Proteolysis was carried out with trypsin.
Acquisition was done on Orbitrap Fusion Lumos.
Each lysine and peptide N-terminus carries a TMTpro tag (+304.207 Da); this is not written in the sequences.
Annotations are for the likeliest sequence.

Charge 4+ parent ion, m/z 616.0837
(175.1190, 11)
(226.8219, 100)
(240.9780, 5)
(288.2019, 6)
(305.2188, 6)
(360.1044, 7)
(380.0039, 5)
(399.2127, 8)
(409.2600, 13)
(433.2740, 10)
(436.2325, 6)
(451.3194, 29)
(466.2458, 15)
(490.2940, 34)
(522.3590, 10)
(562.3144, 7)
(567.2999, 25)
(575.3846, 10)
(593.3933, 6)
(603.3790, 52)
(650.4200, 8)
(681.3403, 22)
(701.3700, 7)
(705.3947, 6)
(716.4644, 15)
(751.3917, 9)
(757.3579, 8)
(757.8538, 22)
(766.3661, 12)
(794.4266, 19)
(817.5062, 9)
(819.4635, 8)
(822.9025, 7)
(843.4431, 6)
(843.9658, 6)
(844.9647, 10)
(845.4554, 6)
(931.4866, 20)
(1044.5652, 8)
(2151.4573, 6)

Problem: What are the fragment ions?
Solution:
175.1190 → y1
360.1044 → internal DDE
399.2127 → y3
433.2740 → b1
466.2458 → y8++
490.2940 → b2
567.2999 → y5
575.3846 → a3
603.3790 → b3
681.3403 → y6
716.4644 → b4
757.3579 → y13-H2O++
757.8538 → y13-NH3++
766.3661 → y13++
794.4266 → y7
817.5062 → b5
822.9025 → y14++
931.4866 → y8
1044.5652 → y9

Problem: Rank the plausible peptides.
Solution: QGLITLQDDELHINPAHSR, probability 99%

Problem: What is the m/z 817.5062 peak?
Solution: The annotation at m/z 817.5062 is b5, which stands for the first 5 residues (QGLIT), charge 1+.

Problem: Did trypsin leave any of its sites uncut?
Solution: No.

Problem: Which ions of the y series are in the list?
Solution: y1, y3, y5, y6, y7, y8, y9, y13 and y14.

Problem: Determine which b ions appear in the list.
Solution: b1, b2, b3, b4 and b5.